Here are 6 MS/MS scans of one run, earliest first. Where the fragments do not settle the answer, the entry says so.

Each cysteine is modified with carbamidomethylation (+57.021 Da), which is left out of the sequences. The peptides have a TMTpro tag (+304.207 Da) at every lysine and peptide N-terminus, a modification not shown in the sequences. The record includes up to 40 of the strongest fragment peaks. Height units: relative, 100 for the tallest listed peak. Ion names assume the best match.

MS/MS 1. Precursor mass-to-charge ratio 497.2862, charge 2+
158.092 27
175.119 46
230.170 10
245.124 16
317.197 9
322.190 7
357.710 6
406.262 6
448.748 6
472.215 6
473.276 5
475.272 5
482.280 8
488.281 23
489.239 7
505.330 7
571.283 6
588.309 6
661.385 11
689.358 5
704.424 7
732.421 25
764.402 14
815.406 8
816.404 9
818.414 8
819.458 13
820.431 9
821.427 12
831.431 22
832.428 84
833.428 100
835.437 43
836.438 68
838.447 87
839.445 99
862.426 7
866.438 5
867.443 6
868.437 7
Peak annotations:
y1: 175.119
y5: 489.239
y5++: 245.124
y6: 588.309
b1: 406.262
b2: 505.330
b4: 661.385
b5: 732.421
b6: 819.458
y1-NH3: 158.092
y5-NH3: 472.215
y6-NH3: 571.283
a5: 704.424
precursor-H2O++: 488.281
Best candidate: TVS(-h2o)SASR
Reliability: low
Runners-up: TVSS(-h2o)ASR [low]

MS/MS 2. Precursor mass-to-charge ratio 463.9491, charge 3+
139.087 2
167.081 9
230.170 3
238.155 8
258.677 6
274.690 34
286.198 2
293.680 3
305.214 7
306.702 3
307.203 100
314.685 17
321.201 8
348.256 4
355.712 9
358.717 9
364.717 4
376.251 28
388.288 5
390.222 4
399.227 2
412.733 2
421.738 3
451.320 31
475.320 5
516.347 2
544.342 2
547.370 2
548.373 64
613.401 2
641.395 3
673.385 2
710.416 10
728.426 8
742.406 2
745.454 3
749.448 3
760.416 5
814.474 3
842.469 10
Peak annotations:
y1: 451.320
y2: 548.373
y2++: 274.690
y4: 749.448
b1: 376.251
b2: 475.320
b3: 544.342
b4: 641.395
b5: 728.426
b6: 842.469
b5-H2O: 710.416
a1: 348.256
a3: 516.347
a4: 613.401
a6: 814.474
internal S(-h2o)P-CO: 139.087
internal S(-h2o)P: 167.081
intact tag: 305.214
Best candidate: AVS(-h2o)PSNPK
Reliability: fairly high
Runners-up: none close
Calculated monoisotopic mass: 1388.8273 Da
Precursor error: -1.3 ppm
Matched intensity: 53%
Stretches of unproven order: none

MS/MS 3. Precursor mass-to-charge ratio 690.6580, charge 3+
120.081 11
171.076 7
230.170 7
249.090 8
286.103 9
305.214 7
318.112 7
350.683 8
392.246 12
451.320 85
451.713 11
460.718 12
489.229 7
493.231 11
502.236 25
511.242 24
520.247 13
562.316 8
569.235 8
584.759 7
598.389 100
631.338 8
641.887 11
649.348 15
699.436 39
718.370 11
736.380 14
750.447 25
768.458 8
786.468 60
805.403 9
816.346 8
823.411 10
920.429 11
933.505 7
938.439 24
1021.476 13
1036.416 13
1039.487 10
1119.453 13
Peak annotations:
y1: 451.320
y2: 598.389
y3: 699.436
y4: 786.468
y5: 933.505
b1: 392.246
b7: 1036.416
y4-H2O: 768.458
b3-H3PO4: 562.316
b4-H3PO4: 649.348
b5-H3PO4: 736.380
b5-H2O: 816.346
b6-H3PO4: 823.411
b7-H3PO4: 938.439
b8-H3PO4: 1039.487
b8-H2O: 1119.453
internal TM(ox): 249.090
Imm-F: 120.081
intact tag: 305.214
Best candidate: STS(ph)SSSDTM(ox)STFK
Reliability: low
Runners-up: ST(ph)SSSSDTM(ox)STFK [very low]; STSS(ph)SSDTM(ox)STFK [very low]; STSSS(ph)SDTM(ox)STFK [very low]

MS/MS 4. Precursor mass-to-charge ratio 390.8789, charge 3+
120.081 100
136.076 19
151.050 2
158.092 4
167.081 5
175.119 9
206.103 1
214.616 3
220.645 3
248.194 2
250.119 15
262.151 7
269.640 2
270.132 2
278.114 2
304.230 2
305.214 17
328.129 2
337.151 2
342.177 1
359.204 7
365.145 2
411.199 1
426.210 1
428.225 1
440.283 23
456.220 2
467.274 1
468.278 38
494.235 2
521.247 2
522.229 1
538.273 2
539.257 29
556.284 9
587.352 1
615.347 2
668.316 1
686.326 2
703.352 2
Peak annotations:
y1: 175.119
y2: 262.151
y3: 359.204
y4: 428.225
y4++: 214.616
y5: 556.284
y6: 703.352
b1: 468.278
b2: 615.347
y1-NH3: 158.092
y3-NH3: 342.177
y4-NH3: 411.199
y4-NH3++: 206.103
y5-H2O: 538.273
y5-NH3: 539.257
y5-H2O++: 269.640
y5-NH3++: 270.132
y6-NH3: 686.326
a1: 440.283
a2: 587.352
internal S(-h2o)P: 167.081
Imm-F: 120.081
Imm-Y: 136.076
intact tag: 305.214
Best candidate: YFQS(-h2o)PSR
Reliability: fairly high
Runners-up: none close
Calculated monoisotopic mass: 1169.6154 Da
Precursor error: -0.4 ppm
Matched intensity: 87%
Stretches of unproven order: none

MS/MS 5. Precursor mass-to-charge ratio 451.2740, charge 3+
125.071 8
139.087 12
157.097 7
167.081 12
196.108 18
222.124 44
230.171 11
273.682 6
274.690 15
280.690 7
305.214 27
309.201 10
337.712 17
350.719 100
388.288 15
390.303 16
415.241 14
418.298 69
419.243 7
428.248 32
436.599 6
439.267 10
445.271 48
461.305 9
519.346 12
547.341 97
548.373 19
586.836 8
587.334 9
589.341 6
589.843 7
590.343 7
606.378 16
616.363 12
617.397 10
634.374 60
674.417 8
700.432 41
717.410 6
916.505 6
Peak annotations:
y2: 548.373
y2++: 274.690
y3: 617.397
y3++: 309.201
b1: 418.298
b2: 547.341
b3: 634.374
y4-H2O: 700.432
y4-H2O++: 350.719
y6-H2O: 916.505
b3-H2O: 616.363
b4-H2O: 717.410
a1: 390.303
a2: 519.346
a3: 606.378
precursor-H2O+++: 445.271
internal S(-h2o)P-CO: 139.087
internal S(-h2o)P: 167.081
intact tag: 305.214
Best candidate: LESTS(-h2o)PK
Reliability: medium
Runners-up: IESTS(-h2o)PK [very low]

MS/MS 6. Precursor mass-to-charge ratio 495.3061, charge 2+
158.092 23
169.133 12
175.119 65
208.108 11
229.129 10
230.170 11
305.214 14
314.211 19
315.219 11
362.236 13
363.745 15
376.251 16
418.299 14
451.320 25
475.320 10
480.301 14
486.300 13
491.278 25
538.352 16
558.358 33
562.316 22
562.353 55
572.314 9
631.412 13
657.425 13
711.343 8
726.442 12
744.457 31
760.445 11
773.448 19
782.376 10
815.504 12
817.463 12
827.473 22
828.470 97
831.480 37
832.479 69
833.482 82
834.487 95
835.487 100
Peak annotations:
y1: 175.119
y6: 572.314
b1: 418.299
b2: 475.320
b4: 657.425
b5: 744.457
y1-NH3: 158.092
y2-NH3: 229.129
b5-H2O: 726.442
precursor-H2O++: 486.300
intact tag: 305.214
Best candidate: LGS(-h2o)LSAR
Reliability: very low
Runners-up: LGSLS(-h2o)AR [very low]

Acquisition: Sample: Homo sapiens. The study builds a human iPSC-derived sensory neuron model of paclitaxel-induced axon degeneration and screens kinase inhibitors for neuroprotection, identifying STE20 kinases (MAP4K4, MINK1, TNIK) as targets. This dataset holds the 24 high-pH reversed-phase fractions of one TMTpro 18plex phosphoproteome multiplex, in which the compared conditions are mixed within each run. SDS lysis, reduction/alkylation, methanol/chloroform precipitation, Lys-C/trypsin digestion, Fe-NTA phosphopeptide enrichment, TMTpro 18plex labelling, high-pH reversed-phase fractionation into 24 fractions, LC-MS/MS on Orbitrap Ascend. Sample details: run type: fraction series; extract: Fe-NTA phosphopeptide enrichment; fraction: 22. The protein sample was treated with trypsin for digestion. Fragmentation by HCD; spectra measured on Orbitrap Ascend.